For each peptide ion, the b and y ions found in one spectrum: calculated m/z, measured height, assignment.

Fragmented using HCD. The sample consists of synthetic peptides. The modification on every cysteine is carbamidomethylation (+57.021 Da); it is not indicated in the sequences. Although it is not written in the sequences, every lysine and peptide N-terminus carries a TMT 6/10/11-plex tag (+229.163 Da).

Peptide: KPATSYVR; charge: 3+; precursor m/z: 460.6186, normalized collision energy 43
mz 175.119 abund 999 y1
mz 274.187 abund 80 y2
mz 294.218 abund 270 b1++
mz 378.263 abund 160 b3++
mz 428.786 abund 400 b4++
mz 437.251 abund 90 y3
mz 472.302 abund 609 b5++
mz 524.283 abund 110 y4
mz 553.834 abund 70 b6++
mz 587.428 abund 190 b1
mz 625.330 abund 170 y5
mz 696.367 abund 130 y6
mz 793.420 abund 799 y7

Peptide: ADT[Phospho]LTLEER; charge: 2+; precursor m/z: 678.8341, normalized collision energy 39
mz 175.119 abund 809 y1
mz 301.207 abund 220 b1
mz 304.162 abund 999 y2
mz 416.234 abund 589 b2
mz 433.204 abund 90 y3
mz 546.288 abund 120 y4
mz 647.336 abund 150 y5
mz 760.420 abund 280 y6
mz 1053.507 abund 30 b7

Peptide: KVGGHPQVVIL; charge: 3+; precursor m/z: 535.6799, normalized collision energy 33
mz 132.102 abund 20 y1
mz 245.186 abund 137 y2
mz 400.773 abund 20 b4++
mz 469.303 abund 999 b5++
mz 517.829 abund 39 b6++
mz 581.858 abund 314 b7++
mz 631.393 abund 294 b8++
mz 680.927 abund 255 b9++
mz 937.598 abund 20 b5

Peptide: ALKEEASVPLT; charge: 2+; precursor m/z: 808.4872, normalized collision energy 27
mz 233.150 abund 10 y2
mz 330.202 abund 260 y3
mz 429.271 abund 20 y4
mz 515.321 abund 30 b5++
mz 550.839 abund 50 b6++
mz 594.355 abund 290 b7++
mz 643.890 abund 999 b8++
mz 692.416 abund 80 b9++
mz 748.958 abund 350 b10++
mz 771.549 abund 10 b3
mz 900.592 abund 10 b4
mz 1029.635 abund 30 b5
mz 1100.672 abund 30 b6
mz 1187.704 abund 130 b7
mz 1286.772 abund 380 b8

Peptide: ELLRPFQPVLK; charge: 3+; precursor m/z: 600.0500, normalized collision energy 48
mz 359.213 abund 799 b1
mz 371.245 abund 110 b4++
mz 376.276 abund 759 y1
mz 419.771 abund 30 b5++
mz 472.297 abund 999 b2
mz 489.360 abund 629 y2
mz 493.305 abund 70 b6++
mz 557.335 abund 130 b7++
mz 585.381 abund 440 b3
mz 588.428 abund 190 y3
mz 605.861 abund 180 b8++
mz 655.395 abund 50 b9++
mz 663.927 abund 10 y9++
mz 685.481 abund 450 y4
mz 711.937 abund 10 b10++
mz 720.469 abund 30 y10++
mz 741.482 abund 50 b4
mz 985.603 abund 40 b6
mz 1057.661 abund 40 y7
mz 1113.662 abund 50 b7
mz 1210.715 abund 10 b8

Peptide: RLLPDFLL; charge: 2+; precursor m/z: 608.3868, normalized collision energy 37
mz 132.102 abund 30 y1
mz 245.186 abund 60 y2
mz 355.250 abund 20 b4++
mz 386.271 abund 30 b1
mz 412.763 abund 999 b5++
mz 486.297 abund 220 b6++
mz 499.355 abund 20 b2
mz 542.839 abund 100 b7++
mz 612.439 abund 50 b3
mz 824.519 abund 240 b5
mz 971.588 abund 100 b6
mz 1084.672 abund 10 b7

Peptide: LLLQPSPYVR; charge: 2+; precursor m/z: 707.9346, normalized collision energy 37
mz 175.119 abund 549 y1
mz 274.187 abund 50 y2
mz 343.254 abund 999 b1
mz 437.251 abund 20 y3
mz 456.338 abund 789 b2
mz 534.303 abund 160 y4
mz 569.422 abund 659 b3
mz 621.336 abund 40 y5
mz 697.481 abund 879 b4
mz 718.388 abund 719 y6
mz 794.534 abund 20 b5
mz 846.447 abund 280 y7
mz 881.566 abund 260 b6
mz 959.531 abund 450 y8
mz 1072.615 abund 619 y9
mz 1141.682 abund 80 b8

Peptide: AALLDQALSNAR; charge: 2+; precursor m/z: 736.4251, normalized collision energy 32
mz 175.119 abund 210 y1
mz 246.156 abund 50 y2
mz 301.207 abund 340 b1
mz 360.199 abund 30 y3
mz 372.244 abund 360 b2
mz 447.231 abund 80 y4
mz 485.328 abund 370 b3
mz 560.315 abund 60 y5
mz 598.413 abund 260 b4
mz 631.352 abund 90 y6
mz 713.440 abund 829 b5
mz 759.411 abund 999 y7
mz 841.498 abund 140 b6
mz 874.438 abund 270 y8
mz 912.535 abund 290 b7
mz 987.522 abund 300 y9
mz 1025.619 abund 170 b8
mz 1100.606 abund 230 y10
mz 1112.651 abund 40 b9
mz 1171.643 abund 340 y11
mz 1226.694 abund 50 b10
mz 1297.731 abund 90 b11

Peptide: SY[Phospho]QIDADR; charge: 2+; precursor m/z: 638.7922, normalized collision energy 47
mz 175.119 abund 999 y1
mz 290.146 abund 70 y2
mz 317.202 abund 190 b1
mz 361.183 abund 529 y3
mz 476.210 abund 60 y4
mz 560.232 abund 120 b2
mz 589.294 abund 30 y5
mz 688.290 abund 160 b3
mz 801.375 abund 20 b4
mz 916.401 abund 50 b5
mz 1102.466 abund 10 b7

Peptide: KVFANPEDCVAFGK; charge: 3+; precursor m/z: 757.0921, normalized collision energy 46
mz 294.218 abund 500 b1++
mz 343.752 abund 559 b2++
mz 376.276 abund 340 y1
mz 417.286 abund 909 b3++
mz 433.297 abund 999 y2
mz 452.805 abund 470 b4++
mz 509.826 abund 829 b5++
mz 558.352 abund 90 b6++
mz 580.366 abund 639 y3
mz 587.428 abund 869 b1
mz 622.874 abund 110 b7++
mz 651.403 abund 649 y4
mz 680.387 abund 220 b8++
mz 686.497 abund 340 b2
mz 750.471 abund 150 y5
mz 833.565 abund 300 b3
mz 904.602 abund 180 b4
mz 910.502 abund 50 y6
mz 1018.645 abund 390 b5
mz 1025.529 abund 40 y7
mz 1359.767 abund 20 b8

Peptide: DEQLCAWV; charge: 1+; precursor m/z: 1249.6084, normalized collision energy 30
mz 304.166 abund 20 y2
mz 345.197 abund 180 b1
mz 474.240 abund 270 b2
mz 602.298 abund 629 b3
mz 715.382 abund 569 b4
mz 875.413 abund 769 b5
mz 946.450 abund 999 b6
mz 1132.529 abund 539 b7

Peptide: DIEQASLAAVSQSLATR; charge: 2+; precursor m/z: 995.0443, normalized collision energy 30
mz 175.119 abund 368 y1
mz 276.167 abund 105 y2
mz 345.197 abund 999 b1
mz 347.204 abund 123 y3
mz 458.281 abund 666 b2
mz 460.288 abund 88 y4
mz 547.320 abund 140 y5
mz 587.324 abund 859 b3
mz 675.378 abund 88 y6
mz 715.382 abund 648 b4
mz 762.410 abund 508 y7
mz 786.419 abund 543 b5
mz 861.479 abund 263 y8
mz 873.452 abund 421 b6
mz 932.516 abund 456 y9
mz 1003.553 abund 631 y10
mz 1057.573 abund 473 b8
mz 1116.637 abund 228 y11
mz 1128.610 abund 333 b9
mz 1203.669 abund 526 y12
mz 1227.678 abund 280 b10
mz 1274.706 abund 368 y13
mz 1314.710 abund 53 b11
mz 1402.765 abund 298 y14
mz 1529.801 abund 35 b13
mz 1531.807 abund 315 y15
mz 1642.885 abund 35 b14
mz 1644.891 abund 210 y16
mz 1713.922 abund 35 b15
mz 1814.970 abund 53 b16

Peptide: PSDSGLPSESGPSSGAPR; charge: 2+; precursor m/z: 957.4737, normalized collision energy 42
mz 175.119 abund 220 y1
mz 272.172 abund 330 y2
mz 327.223 abund 30 b1
mz 343.209 abund 90 y3
mz 400.230 abund 170 y4
mz 414.255 abund 170 b2
mz 487.262 abund 120 y5
mz 529.282 abund 999 b3
mz 574.294 abund 30 y6
mz 616.314 abund 220 b4
mz 671.347 abund 120 y7
mz 673.335 abund 639 b5
mz 728.369 abund 150 y8
mz 786.419 abund 559 b6
mz 815.401 abund 350 y9
mz 883.472 abund 20 b7
mz 944.443 abund 40 y10
mz 970.504 abund 50 b8
mz 1031.475 abund 40 y11
mz 1099.547 abund 70 b9
mz 1128.528 abund 330 y12
mz 1186.579 abund 30 b10
mz 1241.612 abund 40 y13
mz 1243.600 abund 60 b11
mz 1298.634 abund 70 y14
mz 1385.666 abund 310 y15
mz 1500.693 abund 20 y16
mz 1587.724 abund 10 y17
mz 1739.828 abund 40 b17